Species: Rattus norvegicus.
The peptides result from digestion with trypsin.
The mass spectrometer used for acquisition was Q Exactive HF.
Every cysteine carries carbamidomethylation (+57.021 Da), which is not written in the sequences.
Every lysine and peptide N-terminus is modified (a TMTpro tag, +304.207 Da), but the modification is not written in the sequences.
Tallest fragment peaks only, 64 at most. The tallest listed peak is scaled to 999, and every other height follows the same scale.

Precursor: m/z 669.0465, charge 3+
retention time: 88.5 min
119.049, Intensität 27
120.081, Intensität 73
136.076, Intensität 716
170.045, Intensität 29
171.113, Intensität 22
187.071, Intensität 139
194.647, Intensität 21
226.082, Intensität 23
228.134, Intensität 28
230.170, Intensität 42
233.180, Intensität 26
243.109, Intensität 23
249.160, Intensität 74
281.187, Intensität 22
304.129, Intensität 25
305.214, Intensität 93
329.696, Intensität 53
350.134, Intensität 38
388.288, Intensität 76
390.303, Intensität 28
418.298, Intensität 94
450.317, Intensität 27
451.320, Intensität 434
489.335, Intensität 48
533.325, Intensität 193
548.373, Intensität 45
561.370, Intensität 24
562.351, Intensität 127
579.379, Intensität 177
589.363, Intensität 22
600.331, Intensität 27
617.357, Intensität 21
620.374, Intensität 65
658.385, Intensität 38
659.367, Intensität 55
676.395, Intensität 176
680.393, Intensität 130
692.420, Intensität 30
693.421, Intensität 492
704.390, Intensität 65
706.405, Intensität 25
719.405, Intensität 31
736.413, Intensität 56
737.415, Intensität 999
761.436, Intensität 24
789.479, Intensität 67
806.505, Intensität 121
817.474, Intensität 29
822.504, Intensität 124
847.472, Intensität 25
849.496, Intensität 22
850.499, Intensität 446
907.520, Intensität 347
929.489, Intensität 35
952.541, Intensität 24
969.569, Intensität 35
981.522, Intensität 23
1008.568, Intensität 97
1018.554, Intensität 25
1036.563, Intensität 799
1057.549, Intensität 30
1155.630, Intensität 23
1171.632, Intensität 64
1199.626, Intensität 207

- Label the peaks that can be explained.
  451.320 y1 | 579.379 y2 | 693.421 y3 | 806.505 y4 | 969.569 y5 | 1155.630 y7 | 418.298 b1 | 533.325 b2 | 680.393 b3 | 737.415 b4 | 850.499 b5 | 907.520 b6 | 1036.563 b7 | 1199.626 b8 | 561.370 y2-H2O | 562.351 y2-NH3 | 676.395 y3-NH3 | 789.479 y4-NH3 | 952.541 y5-NH3 | 719.405 b4-H2O | 1018.554 b7-H2O | 390.303 a1 | 822.504 a5 | 1008.568 a7 | 1171.632 a8 | 171.113 int GI | 187.071 int GE | 228.134 int IN | 243.109 int NQ | 350.134 int GEY | 120.081 F immonium | 136.076 Y immonium | 305.214 whole tag

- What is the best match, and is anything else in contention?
  LDFGIGEYINQK (prob. 0.99)

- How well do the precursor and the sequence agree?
  The mass error is 0.0 ppm, as the calculated m/z is 669.0465.

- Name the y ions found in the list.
  y1, y2, y3, y4, y5 and y7.

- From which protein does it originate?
  Reticulophagy regulator 1 (Retreg1, Q5FVM3), residues 236 to 247; the same sequence is also encoded elsewhere (other genes: 2).

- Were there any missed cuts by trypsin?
  Missed sites: 0.